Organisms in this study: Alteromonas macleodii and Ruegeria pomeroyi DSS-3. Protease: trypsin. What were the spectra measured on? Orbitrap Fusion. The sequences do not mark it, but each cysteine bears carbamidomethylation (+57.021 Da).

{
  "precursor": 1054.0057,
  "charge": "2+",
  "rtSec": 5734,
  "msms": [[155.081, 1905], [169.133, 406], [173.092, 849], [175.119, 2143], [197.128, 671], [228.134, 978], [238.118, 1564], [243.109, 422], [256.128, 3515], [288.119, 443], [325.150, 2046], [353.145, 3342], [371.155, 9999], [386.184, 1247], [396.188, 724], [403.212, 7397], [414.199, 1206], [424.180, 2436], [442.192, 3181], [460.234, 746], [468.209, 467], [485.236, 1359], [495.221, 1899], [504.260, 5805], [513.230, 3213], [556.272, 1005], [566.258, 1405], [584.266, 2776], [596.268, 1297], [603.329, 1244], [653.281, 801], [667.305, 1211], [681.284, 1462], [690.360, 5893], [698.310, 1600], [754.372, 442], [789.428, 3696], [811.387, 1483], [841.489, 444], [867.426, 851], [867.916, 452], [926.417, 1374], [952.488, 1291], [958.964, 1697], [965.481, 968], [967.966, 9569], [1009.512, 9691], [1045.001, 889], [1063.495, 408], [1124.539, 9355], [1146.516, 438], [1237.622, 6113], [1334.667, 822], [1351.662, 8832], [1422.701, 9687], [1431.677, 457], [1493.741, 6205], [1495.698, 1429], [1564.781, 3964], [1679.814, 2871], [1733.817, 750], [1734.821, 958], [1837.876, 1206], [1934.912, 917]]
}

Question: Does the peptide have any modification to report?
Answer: No modification to report.

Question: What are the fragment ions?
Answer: 175.119 is y1+ +R, 403.212 is y3+ +PM, 504.260 is y4+ +T, 603.329 is y5+ +V, 690.360 is y6+ +S, 789.428 is y7+ +V, 952.488 is y8+ +Y, 1009.512 is y9+ +G, 1124.539 is y10+ +D, 1237.622 is y11+ +L, 1351.662 is y12+ +N, 1422.701 is y13+ +A, 1493.741 is y14+ +A, 1564.781 is y15+ +A, 1679.814 is y16+ +D, 1837.876 is y18+ +GT, 1934.912 is y19+ +P, 967.966 is y19++, 173.092 is b2+ +TA, 386.184 is y3-NH3+, 958.964 is y19-H2O++, 155.081 is b2-H2O+, 596.268 is b7-H2O+, 667.305 is b8-H2O+, 1045.001 is prec-H2O++, 228.134 is internal NL, 238.118 is internal PGT-H2O, 256.128 is internal PGT, 288.119 is internal TDA, 371.155 is internal PGTD, 414.199 is internal ANLD, 442.192 is internal PGTDA, 513.230 is internal PGTDAA

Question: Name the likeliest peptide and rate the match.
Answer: TAPGTDAAANLDGYVSVTPMR
Confidence: near certain

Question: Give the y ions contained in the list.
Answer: y1, y3, y4, y5, y6, y7, y8, y9, y10, y11, y12, y13, y14, y15, y16, y18 and y19.

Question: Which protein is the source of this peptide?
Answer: 5'-nucleotidase SurE (surE, Q5LQ08, Ruegeria pomeroyi), residues 224 to 244.

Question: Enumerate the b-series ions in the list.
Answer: b2.